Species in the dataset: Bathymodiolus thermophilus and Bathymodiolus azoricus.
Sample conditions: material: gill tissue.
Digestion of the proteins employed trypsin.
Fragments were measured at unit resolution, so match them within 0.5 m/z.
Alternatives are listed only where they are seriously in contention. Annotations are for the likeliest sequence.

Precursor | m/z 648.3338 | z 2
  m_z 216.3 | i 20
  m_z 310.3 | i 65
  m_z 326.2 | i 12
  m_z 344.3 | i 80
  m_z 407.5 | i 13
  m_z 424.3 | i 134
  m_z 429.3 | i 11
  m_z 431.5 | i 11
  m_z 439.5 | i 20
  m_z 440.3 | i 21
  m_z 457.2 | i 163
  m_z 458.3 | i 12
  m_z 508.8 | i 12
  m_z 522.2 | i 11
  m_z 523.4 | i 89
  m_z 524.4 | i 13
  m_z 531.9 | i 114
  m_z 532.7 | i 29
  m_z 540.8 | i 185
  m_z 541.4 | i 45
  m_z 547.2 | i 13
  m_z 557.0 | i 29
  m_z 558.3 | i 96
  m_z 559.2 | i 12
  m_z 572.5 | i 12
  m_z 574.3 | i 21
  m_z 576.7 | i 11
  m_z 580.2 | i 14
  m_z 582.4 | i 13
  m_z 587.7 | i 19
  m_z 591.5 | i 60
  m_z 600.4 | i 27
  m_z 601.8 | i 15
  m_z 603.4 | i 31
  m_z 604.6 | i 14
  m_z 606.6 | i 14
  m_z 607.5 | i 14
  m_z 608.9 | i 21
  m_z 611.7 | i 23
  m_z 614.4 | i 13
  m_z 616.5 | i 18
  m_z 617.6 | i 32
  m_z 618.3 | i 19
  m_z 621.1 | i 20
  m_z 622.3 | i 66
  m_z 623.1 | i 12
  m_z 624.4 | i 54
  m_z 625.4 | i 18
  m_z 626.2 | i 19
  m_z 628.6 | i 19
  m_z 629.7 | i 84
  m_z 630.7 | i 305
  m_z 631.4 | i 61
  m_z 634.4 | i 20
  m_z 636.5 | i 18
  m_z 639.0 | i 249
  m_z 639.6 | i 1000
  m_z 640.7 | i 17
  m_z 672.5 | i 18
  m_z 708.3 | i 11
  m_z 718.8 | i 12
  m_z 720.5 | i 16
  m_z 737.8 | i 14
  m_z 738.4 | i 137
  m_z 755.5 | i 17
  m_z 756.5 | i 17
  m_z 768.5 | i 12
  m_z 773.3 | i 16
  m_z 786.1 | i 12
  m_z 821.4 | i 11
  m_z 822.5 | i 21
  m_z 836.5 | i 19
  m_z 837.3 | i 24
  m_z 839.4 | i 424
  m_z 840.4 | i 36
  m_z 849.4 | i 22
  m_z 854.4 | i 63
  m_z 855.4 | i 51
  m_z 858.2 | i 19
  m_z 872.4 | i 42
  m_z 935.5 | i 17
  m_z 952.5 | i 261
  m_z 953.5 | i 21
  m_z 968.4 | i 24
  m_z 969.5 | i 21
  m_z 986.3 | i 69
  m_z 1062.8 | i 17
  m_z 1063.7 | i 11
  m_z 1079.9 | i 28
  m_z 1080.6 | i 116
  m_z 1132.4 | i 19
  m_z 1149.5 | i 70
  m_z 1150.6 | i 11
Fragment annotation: 310.3 -> y2+ +YK, 424.3 -> y3+ +N, 523.4 -> y4+ +V, 624.4 -> y5+ +T, 738.4 -> y6+ +N, 839.4 -> y7+ +T, 952.5 -> y8+ +I, 1080.6 -> y9+ +Q, 540.8 -> y9++, 591.5 -> y10++ +T, 344.3 -> b3+ +NTQ, 457.2 -> b4+ +I, 558.3 -> b5+ +T, 872.4 -> b8+ +NTV, 1149.5 -> b10+ +NY, 822.5 -> y7-NH3+, 531.9 -> y9-H2O++, 440.3 -> b4-NH3+, 968.4 -> b9-H2O+, 639.6 -> precursor-H2O++, 458.3 -> b4+ 13C, 524.4 -> y4+ 13C, 559.2 -> b5+ 13C, 625.4 -> y5+ 13C, 840.4 -> y7+ 13C, 953.5 -> y8+ 13C, 1150.6 -> b10+ 13C
Peptide call: NTQITNTVNYK
How sure: 99%
Modifications: none | Elemental formula: C55H90N16O20 | Calculated monoisotopic mass: 1294.6517 Da | Matched intensity: 62% | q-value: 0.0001